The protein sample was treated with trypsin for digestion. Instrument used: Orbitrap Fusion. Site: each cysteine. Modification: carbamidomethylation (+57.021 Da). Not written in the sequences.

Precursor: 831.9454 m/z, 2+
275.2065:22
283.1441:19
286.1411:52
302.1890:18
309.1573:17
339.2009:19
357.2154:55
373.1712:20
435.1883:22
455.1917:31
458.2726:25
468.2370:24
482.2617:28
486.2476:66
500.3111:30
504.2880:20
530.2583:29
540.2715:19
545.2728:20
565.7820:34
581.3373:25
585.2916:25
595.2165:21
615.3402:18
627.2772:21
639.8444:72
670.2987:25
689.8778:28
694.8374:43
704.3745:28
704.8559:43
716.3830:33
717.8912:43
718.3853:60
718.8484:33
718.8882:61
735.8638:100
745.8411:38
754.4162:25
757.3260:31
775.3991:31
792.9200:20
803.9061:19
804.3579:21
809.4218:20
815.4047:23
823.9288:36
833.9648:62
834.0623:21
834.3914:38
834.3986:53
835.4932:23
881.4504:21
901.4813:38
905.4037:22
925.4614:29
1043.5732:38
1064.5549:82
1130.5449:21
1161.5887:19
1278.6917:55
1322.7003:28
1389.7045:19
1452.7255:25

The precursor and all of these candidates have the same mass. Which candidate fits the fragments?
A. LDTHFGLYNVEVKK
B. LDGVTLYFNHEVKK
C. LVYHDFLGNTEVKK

B; LDGVTLYFNHEVKK. Matched b and y ions: 4 for A, 11 for B and 4 for C.

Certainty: very high
Explained peaks: y8 at 1064.5549 | y10^2 at 639.8444 | b5 at 486.2476 | y10 at 1278.6917 | b3 at 286.1411 | b12^2 at 694.8374 | y12^2 at 717.8912 | y7 at 901.4813 | y13^2 at 775.3991 | b6-H2O at 581.3373 | y6 at 754.4162 | b5-H2O at 468.2370 | y2 at 275.2065 | DGVT internal at 373.1712